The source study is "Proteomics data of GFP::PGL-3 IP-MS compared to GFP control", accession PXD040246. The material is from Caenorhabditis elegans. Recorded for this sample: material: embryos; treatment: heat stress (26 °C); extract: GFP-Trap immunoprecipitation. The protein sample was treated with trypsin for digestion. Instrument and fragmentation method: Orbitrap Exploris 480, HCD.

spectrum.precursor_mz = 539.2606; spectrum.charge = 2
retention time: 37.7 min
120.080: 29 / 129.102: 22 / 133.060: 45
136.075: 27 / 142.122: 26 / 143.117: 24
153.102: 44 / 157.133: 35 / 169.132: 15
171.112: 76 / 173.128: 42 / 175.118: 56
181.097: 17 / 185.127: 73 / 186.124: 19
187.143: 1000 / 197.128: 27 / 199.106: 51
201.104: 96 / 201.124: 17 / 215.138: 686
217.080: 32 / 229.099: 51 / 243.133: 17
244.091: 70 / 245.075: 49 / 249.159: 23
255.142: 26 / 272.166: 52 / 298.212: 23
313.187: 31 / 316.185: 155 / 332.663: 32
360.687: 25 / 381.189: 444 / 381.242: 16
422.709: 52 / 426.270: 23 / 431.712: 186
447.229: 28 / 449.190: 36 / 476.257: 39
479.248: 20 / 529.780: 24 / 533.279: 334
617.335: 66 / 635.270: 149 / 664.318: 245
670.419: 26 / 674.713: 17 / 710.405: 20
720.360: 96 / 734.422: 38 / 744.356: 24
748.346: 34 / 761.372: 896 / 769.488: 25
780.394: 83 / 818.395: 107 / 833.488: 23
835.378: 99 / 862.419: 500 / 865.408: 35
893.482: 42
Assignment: ELSIWC[Carbamidomethyl]NR
Conf.: fairly confident, 95%
Calculated monoisotopic mass: 1076.5073 Da | Bond coverage: 5 of 7 | Protein match: Acyl-CoA dehydrogenase family member 9, mitochondrial (acdh-13, H2KYN3) | Residues: 321-328 | Measured neutral mass: 1076.507 Da
Annotation:
175.12	y1
215.14	a2
243.13	b2
449.19	y3
635.27	y4
748.35	y5
835.38	y6